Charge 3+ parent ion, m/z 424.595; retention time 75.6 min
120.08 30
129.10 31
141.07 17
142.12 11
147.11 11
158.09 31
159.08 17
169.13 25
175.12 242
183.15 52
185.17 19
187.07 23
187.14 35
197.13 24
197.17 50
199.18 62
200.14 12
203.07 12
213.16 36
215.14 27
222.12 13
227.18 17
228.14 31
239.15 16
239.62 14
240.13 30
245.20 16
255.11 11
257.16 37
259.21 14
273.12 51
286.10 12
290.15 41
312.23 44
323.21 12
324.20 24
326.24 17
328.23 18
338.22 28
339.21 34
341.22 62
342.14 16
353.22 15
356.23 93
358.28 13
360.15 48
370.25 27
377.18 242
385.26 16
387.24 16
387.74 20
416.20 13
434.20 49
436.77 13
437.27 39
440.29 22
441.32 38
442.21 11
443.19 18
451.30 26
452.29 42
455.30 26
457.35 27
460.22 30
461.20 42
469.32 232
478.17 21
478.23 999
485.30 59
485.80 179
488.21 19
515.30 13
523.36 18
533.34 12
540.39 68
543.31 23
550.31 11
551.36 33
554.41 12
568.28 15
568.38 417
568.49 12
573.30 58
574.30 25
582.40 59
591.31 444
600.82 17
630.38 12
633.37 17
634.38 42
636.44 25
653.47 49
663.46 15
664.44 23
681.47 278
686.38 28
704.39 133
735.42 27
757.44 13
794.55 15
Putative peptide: KQVLVLITSDR (0.99)
Mods: none | Elemental formula: C56H102N16O17 | Theoretical neutral mass: 1270.7609 Da | Share of listed intensity explained: 77% | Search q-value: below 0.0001 | Protein: F-ATPase gamma subunit (CELE_Y69A2AR.18, Q95XJ0) | Location: 94-104 | Organism: Caenorhabditis elegans | Measured neutral mass: 1270.763 Da | Order not shown by the fragments: K1-Q2
Fragment annotation: 478.23 y4, 591.31 y5, 568.38 b5, 681.47 b6, 377.18 y3, 175.12 y1, 469.32 b4, 704.39 y6, 356.23 b3, 540.39 a5, 341.22 internal QVL, 199.18 internal LI-28, 573.30 y5-18, 273.12 y2-17, 653.47 a6, 360.15 y3-17, 312.23 internal VLV, 452.29 b4-17, 461.20 y4-17, 290.15 y2, 441.32 a4, 257.16 b2, 213.16 internal VL, 187.14 internal IT-28, 339.21 b3-17, 551.36 b5-17, 158.09 y1-17, 228.14 internal QV, 120.08 b2-18^2, 240.13 b2-17, 460.22 y4-18, 338.22 b3-18, 686.38 y6-18, 215.14 internal IT, 451.30 b4-18, 197.13 internal IT-18, 664.44 b6-17, 440.29 internal QVLV, 185.17 internal VL-28, 227.18 internal LI, 326.24 internal LVL, 239.15 b2-18, 663.46 b6-18, 794.55 b7, 239.62 y4^2, 200.14 internal QV-28, 203.07 internal SD

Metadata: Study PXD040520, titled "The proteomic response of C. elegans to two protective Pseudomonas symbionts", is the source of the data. The specimen is from Caenorhabditis elegans. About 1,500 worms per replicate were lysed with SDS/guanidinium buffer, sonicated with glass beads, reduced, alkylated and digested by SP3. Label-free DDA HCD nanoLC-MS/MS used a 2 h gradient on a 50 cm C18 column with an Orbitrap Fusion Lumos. Digestion protease: trypsin. Recorded with HCD fragmentation (instrument: Orbitrap Fusion Lumos).